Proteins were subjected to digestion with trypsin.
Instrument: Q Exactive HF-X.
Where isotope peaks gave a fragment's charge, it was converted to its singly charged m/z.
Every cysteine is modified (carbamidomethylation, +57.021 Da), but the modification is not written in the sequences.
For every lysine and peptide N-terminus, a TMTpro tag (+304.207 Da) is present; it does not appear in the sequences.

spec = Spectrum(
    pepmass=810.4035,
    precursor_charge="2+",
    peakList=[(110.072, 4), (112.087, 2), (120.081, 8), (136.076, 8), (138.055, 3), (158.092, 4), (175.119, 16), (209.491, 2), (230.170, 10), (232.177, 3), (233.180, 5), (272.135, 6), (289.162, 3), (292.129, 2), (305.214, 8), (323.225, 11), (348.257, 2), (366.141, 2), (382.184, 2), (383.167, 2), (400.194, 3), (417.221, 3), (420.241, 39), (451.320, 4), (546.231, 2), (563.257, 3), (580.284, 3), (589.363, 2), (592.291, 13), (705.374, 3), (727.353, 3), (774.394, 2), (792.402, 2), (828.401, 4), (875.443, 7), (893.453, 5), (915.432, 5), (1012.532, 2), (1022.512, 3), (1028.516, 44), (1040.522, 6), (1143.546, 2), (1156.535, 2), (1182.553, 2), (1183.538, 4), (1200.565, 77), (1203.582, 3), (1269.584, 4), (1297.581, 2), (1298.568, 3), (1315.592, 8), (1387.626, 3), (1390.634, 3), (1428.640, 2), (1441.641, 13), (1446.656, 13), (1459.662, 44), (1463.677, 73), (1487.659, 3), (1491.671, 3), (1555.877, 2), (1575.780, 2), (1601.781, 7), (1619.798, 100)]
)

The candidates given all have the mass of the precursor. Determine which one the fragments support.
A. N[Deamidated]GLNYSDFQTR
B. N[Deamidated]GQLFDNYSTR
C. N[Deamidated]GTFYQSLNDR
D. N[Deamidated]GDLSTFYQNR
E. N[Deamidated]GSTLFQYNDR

The answer is D.

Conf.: confident, 99%
Matched peaks: 175.119 is y1, 289.162 is y2, 417.221 is y3, 580.284 is y4, 727.353 is y5, 828.401 is y6, 915.432 is y7, 1028.516 is y8, 1143.546 is y9, 1200.565 is y10, 420.241 is b1, 592.291 is b3, 705.374 is b4, 792.402 is b5, 893.453 is b6, 1040.522 is b7, 1203.582 is b8, 158.092 is y1-NH3, 272.135 is y2-NH3, 400.194 is y3-NH3, 563.257 is y4-NH3, 1182.553 is y10-H2O, 1183.538 is y10-NH3, 774.394 is b5-H2O, 875.443 is b6-H2O, 1022.512 is b7-H2O, 1012.532 is a7, 1619.798 is p, 292.129 is internal YQ, 112.087 is R-NH3 immonium, 120.081 is F immonium, 136.076 is Y immonium, 305.214 is cleaved tag